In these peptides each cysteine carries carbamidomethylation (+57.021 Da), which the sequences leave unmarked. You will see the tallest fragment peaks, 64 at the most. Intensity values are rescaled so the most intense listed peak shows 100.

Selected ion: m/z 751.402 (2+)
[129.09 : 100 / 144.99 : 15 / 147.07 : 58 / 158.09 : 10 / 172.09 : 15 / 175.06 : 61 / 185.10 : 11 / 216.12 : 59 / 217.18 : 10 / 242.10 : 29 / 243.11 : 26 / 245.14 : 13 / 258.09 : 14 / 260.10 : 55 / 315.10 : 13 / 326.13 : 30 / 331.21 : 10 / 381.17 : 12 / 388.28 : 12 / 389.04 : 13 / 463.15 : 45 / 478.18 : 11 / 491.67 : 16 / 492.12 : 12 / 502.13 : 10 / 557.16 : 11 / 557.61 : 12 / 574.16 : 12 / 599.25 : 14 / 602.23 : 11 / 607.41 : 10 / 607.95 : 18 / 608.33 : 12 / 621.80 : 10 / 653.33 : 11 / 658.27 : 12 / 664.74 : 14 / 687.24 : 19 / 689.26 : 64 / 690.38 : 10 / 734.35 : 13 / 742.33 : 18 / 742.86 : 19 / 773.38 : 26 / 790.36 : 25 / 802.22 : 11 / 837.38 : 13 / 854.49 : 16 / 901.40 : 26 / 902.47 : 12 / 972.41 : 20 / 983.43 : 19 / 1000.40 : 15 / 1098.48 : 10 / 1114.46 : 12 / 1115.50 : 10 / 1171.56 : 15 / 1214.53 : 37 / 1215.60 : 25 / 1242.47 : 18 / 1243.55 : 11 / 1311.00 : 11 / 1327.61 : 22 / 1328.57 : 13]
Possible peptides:
1. GSDELRDKVNGALK, probability 0.99
PTMs: none | Formula: C62H108N20O23 | Explained intensity: 38% | Backbone bonds with an ion: 8 of 13 | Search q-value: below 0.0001 | Protein: Glutamine-binding periplasmic protein (glnH, P0AEQ5) | Measured neutral mass: 1500.789 Da | Residues the ladder does not order: G1-S2, D3-E4, L5-R6, V9-N10, A12-L13
Peak identities:
- y1-H2O, 129.09
- b2, 144.99
- y1, 147.07
- b3-H2O or y2-H2O, 242.10
- y2 or b3, 260.10
- y3, 331.21
- y4, 388.28
- b4, 389.04
- b5 or y5, 502.13
- y11²⁺ or b12²⁺, 621.80
- b6, 658.27
- precursor-H2O²⁺, 742.33
- b7, 773.38
- b8, 901.40
- b8 iso1, 902.47
- b9-NH3 or y9-NH3, 983.43
- b9 or y9, 1000.40
- b10, 1114.46
- b10 iso1, 1115.50
- b11, 1171.56
- b12 or y11, 1242.47

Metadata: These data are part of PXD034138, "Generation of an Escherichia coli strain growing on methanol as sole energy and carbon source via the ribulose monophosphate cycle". organism=Escherichia coli. The sample: material: cells. Proteins were cut into peptides with trypsin. Analysis was carried out on Orbitrap Fusion Lumos. The fragment scans are low resolution (about ±0.5 m/z).